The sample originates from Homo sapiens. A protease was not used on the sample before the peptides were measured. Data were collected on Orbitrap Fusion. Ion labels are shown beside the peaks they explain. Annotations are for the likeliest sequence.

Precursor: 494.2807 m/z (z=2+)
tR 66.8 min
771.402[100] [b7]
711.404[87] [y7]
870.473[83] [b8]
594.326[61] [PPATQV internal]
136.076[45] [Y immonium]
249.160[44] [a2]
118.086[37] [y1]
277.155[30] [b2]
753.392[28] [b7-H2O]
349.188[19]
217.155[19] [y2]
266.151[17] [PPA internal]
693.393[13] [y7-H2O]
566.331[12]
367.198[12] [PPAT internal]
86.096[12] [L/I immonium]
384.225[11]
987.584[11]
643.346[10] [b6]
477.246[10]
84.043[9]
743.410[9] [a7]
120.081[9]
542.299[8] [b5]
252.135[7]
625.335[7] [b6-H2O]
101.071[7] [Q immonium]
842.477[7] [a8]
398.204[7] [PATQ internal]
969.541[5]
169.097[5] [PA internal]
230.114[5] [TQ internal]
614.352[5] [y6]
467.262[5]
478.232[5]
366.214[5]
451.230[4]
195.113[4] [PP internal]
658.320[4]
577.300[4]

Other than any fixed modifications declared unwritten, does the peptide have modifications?
No reportable modification.

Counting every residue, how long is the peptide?
Length: 9 residues.

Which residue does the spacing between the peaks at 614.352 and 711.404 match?
A difference of 97.052 is observed; it matches proline (P), residue mass 97.053.

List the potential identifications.
1. YLPPATQVV	0.99

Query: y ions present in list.
y1, y2, y6 and y7.